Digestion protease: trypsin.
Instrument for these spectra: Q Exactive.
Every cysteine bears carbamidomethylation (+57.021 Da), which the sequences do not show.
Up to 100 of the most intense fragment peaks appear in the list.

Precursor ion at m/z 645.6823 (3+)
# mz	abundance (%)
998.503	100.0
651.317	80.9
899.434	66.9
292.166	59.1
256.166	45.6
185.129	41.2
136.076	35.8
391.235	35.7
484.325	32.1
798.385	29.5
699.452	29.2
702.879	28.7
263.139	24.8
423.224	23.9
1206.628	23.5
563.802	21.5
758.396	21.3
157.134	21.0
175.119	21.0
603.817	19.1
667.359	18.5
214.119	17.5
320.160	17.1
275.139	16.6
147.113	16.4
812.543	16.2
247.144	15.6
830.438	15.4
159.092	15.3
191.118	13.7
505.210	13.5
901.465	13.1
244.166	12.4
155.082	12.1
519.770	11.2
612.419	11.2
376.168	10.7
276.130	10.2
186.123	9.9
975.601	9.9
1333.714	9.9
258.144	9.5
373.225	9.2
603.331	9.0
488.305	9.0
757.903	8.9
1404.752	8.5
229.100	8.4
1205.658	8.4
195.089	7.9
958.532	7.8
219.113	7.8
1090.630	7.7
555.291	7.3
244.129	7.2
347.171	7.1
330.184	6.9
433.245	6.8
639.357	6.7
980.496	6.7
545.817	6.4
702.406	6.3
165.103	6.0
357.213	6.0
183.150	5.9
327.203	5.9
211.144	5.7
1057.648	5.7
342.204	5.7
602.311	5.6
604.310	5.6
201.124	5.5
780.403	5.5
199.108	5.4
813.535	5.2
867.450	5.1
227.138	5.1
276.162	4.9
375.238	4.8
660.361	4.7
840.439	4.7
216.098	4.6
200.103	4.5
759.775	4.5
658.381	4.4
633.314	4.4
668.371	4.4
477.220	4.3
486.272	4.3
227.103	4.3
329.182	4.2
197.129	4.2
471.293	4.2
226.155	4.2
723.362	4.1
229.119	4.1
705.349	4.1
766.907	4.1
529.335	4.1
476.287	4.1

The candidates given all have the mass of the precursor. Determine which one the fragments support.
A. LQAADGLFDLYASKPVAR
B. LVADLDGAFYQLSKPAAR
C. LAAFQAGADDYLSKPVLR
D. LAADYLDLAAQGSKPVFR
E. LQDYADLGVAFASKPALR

The answer is LAAFQAGADDYLSKPVLR, option C. Count of matched b and y ions: 1 for A, 1 for B, 19 for C, 5 for D and 1 for E.

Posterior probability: 99%
Peak assignments: 175.12 [y1], 484.33 [y4], 612.42 [y5], 699.45 [y6], 812.54 [y7], 975.60 [y8], 488.31 [y8^2], 1090.63 [y9], 545.82 [y9^2], 1205.66 [y10], 603.33 [y10^2], 1333.71 [y12], 667.36 [y12^2], 1404.75 [y13], 702.88 [y13^2], 766.91 [y14^2], 840.44 [y15^2], 185.13 [b2], 256.17 [b3], 757.90 [y14-H2O^2], 758.40 [y14-NH3^2], 867.45 [y16-NH3^2], 157.13 [a2], 200.10 [internal-AGA], 347.17 [internal-AFQ], 136.08 [immonium Y]
Likely co-fragmented peptide: YKVTFPMFEK, charge 2, m/z 645.33; its peaks: 147.11 [y1], 292.17 [b2], 391.24 [b3], 423.22 [y3], 651.32 [y5], 798.39 [y6], 899.43 [y7], 998.50 [y8]